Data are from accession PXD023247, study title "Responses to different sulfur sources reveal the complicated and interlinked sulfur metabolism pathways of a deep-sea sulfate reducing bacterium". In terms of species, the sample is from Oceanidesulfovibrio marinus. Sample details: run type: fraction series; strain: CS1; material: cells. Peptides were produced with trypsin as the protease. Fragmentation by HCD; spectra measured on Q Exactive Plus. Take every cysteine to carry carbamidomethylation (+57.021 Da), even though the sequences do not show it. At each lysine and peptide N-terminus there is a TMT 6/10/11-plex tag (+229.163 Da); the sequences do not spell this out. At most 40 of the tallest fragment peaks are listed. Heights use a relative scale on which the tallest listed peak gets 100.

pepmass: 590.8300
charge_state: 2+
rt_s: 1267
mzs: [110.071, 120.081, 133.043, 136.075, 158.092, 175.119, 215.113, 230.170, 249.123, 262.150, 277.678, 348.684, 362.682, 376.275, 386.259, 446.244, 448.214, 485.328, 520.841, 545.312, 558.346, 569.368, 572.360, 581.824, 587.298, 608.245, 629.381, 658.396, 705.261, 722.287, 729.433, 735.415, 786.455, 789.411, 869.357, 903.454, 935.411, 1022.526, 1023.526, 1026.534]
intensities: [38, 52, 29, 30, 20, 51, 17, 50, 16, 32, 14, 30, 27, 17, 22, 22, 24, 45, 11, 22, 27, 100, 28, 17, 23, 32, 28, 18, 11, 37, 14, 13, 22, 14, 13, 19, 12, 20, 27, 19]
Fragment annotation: y1 +R (175.119), y7 (735.415), b2 +SE (446.244), b3 +V (545.312), b4 +I (658.396), b5 +A (729.433), b6 +G (786.455), y1-NH3 (158.092), y2-NH3 (215.113), precursor-H2O^2 (581.824), imm(Y) (136.075), cleaved tag (230.170)
First choice: SEVIAGYGR
Reliability: confident
PTMs: only the fixed ones | Elemental formula: C49[13C]4H86N13[15N]O16 | Intensity explained: 28% | Cleavages seen: 6 of 8 | Neutral mass: 1179.645 Da | Residues the ladder does not order: S1-E2, Y7-G8
Probably co-isolated: VGVSGCNFNCGESR, charge 3, m/z 591.27; its peaks: y2 (262.150), b2 (386.259), y4 (448.214), b3 (485.328), b4 (572.360), y5 (608.245), b5 (629.381), y6 (722.287), b6 (789.411), y7 (869.357), b7 (903.454)